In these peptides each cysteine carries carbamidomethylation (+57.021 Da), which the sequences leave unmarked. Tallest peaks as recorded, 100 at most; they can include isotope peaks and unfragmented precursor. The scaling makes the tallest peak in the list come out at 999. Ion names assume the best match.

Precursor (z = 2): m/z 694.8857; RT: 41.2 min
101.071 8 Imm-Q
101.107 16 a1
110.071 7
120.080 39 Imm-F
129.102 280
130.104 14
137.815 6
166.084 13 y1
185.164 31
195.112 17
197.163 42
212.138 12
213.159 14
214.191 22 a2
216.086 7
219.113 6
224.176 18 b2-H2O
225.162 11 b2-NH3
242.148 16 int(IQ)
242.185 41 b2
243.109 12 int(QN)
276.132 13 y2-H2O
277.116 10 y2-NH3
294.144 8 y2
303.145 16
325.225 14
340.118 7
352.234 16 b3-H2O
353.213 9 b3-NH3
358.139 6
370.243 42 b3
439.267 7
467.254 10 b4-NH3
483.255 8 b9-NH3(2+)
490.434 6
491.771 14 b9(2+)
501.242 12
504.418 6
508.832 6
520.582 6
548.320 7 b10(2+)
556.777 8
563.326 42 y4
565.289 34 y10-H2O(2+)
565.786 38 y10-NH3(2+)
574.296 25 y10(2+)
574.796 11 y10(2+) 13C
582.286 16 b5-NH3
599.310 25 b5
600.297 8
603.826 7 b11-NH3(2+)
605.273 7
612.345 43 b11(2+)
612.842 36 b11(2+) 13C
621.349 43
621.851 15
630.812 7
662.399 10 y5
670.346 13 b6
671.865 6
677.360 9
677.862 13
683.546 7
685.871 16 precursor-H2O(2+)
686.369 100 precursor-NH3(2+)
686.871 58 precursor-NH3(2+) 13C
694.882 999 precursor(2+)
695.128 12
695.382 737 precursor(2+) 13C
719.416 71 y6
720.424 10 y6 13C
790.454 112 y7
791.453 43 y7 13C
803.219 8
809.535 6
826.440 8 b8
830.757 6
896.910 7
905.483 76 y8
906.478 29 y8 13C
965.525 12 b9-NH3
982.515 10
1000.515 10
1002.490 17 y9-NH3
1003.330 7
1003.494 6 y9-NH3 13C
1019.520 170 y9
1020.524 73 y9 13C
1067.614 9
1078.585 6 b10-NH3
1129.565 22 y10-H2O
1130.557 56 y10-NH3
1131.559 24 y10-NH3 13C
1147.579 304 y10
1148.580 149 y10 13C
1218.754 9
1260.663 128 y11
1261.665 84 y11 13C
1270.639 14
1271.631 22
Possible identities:
1. KIQNDAGVRIQF, 0.99
Mods: none
Theoretical neutral mass: 1387.7572 Da
Bonds covered: 11 of 11
Precursor neutral mass: 1387.757 Da
Residues the ladder does not order: none

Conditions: The sample was taken from Homo sapiens. Fragmentation technique: HCD.